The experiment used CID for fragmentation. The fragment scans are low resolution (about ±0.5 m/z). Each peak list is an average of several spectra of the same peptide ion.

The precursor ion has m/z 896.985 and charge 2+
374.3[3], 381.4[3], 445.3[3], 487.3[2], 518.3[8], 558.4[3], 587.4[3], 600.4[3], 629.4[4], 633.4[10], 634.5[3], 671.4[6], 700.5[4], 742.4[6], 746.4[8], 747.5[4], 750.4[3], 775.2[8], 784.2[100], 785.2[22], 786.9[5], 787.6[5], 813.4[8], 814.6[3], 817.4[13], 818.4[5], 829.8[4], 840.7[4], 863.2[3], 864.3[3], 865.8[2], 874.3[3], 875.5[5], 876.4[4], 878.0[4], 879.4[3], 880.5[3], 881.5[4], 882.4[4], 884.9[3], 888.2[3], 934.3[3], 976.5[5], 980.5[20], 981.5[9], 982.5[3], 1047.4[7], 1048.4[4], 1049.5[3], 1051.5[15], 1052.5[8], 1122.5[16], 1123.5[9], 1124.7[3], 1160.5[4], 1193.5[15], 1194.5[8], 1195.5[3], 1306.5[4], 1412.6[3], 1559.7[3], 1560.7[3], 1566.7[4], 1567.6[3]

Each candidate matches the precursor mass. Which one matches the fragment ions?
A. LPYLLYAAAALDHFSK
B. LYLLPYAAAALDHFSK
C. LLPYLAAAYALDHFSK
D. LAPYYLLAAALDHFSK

Option C, LLPYLAAAYALDHFSK. The matched b and y ions number 17 for A, 14 for B, 23 for C and 13 for D.

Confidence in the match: 0.99
Matched peaks:
784.2 y14++
980.5 y8
1122.5 y10
1051.5 y9
1193.5 y11
817.4 y7
633.4 y5
981.5 y8 M+1
1123.5 y10 M+1
746.4 y6
1194.5 y11 M+1
1052.5 y9 M+1
813.4 b8
518.3 y4
671.4 b6
742.4 b7
976.5 b9
818.4 y7 M+1
1566.7 y14
747.5 y6 M+1
600.4 b5
1559.7 b14
814.6 b8 M+1
1412.6 b13
1567.6 y14 M+1
1560.7 b14 M+1
634.5 y5 M+1
487.3 b4